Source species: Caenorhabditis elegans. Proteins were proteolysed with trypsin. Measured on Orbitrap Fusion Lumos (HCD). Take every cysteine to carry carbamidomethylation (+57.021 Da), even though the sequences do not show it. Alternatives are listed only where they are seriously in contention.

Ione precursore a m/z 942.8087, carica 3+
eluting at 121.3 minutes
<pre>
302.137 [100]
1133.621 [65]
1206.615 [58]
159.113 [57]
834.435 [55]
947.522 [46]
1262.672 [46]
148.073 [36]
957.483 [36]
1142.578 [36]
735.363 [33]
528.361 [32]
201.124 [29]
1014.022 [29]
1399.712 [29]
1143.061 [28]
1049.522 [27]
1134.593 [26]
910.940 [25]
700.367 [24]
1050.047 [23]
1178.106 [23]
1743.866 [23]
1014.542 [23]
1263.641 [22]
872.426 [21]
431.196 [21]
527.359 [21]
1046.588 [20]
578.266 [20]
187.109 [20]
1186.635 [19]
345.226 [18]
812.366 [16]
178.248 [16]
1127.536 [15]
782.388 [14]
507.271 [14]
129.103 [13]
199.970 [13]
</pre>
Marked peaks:
  159.113 a2
  187.109 b2
  201.124 VT internal
  302.137 b3
  345.226 y3
  700.367 y13(2+)
  735.363 y7
  834.435 y8
  872.426 y16(2+)
  947.522 y9
  957.483 y18(2+)
  1014.022 y19(2+)
  1046.588 y10
  1133.621 y11
  1142.578 y22(2+)
  1178.106 y23(2+)
  1206.615 y24(2+)
  1262.672 y12
  1399.712 y13
  1743.866 y16
ID: SVDIGAGEALGITENHESVIVTSSDAVR
Conf.: firm
Modifications: none
Theoretical neutral mass: 2825.4043 Da
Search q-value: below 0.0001
Species: Caenorhabditis elegans
Order not shown by the fragments: S1-V2, G7-A9, G11-I12, T13-N15, T22-D25, A26-R28